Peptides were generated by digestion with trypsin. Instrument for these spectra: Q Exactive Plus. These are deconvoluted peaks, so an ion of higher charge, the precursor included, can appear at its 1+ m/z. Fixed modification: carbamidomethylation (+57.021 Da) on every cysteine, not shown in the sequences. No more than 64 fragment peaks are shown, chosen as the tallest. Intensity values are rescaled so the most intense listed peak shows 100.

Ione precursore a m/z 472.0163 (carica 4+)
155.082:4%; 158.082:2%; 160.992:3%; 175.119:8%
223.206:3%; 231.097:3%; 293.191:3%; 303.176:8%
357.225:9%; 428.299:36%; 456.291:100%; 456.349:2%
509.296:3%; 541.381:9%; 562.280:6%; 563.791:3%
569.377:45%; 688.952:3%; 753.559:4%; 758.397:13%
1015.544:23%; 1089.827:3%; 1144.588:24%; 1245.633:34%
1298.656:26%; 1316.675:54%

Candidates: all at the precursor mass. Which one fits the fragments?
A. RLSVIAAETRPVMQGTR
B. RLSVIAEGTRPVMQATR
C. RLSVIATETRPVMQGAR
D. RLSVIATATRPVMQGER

Candidate C. Match counts for b and y ions: 6 for A, 6 for B, 11 for C and 7 for D.

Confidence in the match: 99%
Identified fragments: 175.119 y1 | 231.097 internal TE | 303.176 y3 | 357.225 b3 | 428.299 a4 | 456.291 b4 | 541.381 a5 | 562.280 y5 | 563.791 y10-H2O++ | 569.377 b5 | 758.397 y7 | 1015.544 y9 | 1144.588 y10 | 1245.633 y11 | 1298.656 y12-H2O | 1316.675 y12